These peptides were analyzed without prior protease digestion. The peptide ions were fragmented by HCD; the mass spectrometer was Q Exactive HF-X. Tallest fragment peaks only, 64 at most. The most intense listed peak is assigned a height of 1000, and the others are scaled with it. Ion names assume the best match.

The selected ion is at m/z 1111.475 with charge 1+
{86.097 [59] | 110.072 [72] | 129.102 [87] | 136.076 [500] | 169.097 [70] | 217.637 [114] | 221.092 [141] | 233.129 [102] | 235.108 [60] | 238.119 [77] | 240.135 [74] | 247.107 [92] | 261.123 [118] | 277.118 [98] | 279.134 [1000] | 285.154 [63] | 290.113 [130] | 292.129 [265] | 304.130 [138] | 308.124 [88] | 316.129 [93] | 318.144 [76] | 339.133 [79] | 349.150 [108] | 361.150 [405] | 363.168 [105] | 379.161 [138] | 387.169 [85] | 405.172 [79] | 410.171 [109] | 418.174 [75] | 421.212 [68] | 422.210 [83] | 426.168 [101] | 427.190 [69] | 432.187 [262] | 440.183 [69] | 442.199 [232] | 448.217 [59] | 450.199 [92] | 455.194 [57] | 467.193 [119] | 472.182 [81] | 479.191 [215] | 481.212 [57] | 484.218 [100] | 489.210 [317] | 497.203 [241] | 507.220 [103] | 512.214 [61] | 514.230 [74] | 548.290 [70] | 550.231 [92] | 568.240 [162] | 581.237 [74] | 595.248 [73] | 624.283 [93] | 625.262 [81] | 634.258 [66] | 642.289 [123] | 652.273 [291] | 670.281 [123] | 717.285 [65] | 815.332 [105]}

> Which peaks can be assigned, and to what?
y2 +PY: 279.13
y3 +Y: 442.20
b2 +GY: 221.09
b3 +S: 308.12
b4 +A: 379.16
b7 +YGA: 670.28
y2-H2O: 261.12
b6-H2O: 581.24
b7-H2O: 652.27
b8-H2O: 815.33
a7: 642.29
internal-AYG: 292.13
internal-AYGA: 363.17
internal-YGAY: 455.19
immonium Y: 136.08

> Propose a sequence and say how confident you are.
GYSAYGAYPY, 0.99

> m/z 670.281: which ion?
Identity of m/z 670.281: b7 - the first 7 residues (GYSAYGA), charge 1+.